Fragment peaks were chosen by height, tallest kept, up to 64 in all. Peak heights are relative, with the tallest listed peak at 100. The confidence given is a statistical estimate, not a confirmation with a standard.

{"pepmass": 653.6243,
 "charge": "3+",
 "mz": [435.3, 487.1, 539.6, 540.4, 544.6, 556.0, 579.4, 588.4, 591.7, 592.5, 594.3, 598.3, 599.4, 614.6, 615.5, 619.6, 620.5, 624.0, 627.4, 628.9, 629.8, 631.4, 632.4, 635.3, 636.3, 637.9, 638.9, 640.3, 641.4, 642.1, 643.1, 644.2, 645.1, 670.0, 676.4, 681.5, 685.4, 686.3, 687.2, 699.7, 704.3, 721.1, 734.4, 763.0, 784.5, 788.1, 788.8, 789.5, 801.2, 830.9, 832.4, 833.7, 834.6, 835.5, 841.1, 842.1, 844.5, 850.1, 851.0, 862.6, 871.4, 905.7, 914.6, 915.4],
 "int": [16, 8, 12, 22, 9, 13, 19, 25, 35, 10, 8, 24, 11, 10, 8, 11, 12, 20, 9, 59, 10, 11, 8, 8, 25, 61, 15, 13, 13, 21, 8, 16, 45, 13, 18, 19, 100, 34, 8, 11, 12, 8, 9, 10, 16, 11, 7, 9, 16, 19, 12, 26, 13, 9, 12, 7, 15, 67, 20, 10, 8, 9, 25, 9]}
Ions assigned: 435.3 = y(3), 588.4 = b(10)²⁺, 598.3 = y(4), 599.4 = y(4) iso1, 628.9 = b(11)-H2O²⁺, 637.9 = b(11)²⁺, 640.3 = b(6)-H2O, 681.5 = b(12)²⁺, 685.4 = y(5), 686.3 = y(5) iso1, 763.0 = b(13)²⁺, 784.5 = y(6), 844.5 = b(7) or b(14)²⁺, 850.1 = y(14)²⁺, 871.4 = y(7), 914.6 = y(15)²⁺
Top hit: MEGKDPWEDSVSYYPR
Match confidence: 99%
Other possibilities: none
Elemental formula: C87H123N21O29S
Calculated mass: 1957.8516 Da
Taxon: Magallana gigas
Measured neutral mass: 1957.851 Da
Order taken from the database: G3-D9, Y14-R16

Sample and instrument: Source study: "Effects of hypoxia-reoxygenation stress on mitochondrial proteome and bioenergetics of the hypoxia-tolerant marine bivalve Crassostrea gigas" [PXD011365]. The sample was prepared from Magallana gigas. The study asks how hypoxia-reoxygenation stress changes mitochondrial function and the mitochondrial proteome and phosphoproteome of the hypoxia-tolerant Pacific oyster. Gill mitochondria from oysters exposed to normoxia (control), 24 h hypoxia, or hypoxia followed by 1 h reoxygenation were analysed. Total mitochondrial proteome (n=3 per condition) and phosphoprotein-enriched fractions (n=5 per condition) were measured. Recorded for this sample: material: gill mitochondria; extract: phosphoprotein-enriched mitochondrial proteins. The peptides come from proteins digested with trypsin. Fragment m/z values are accurate only to about 0.5.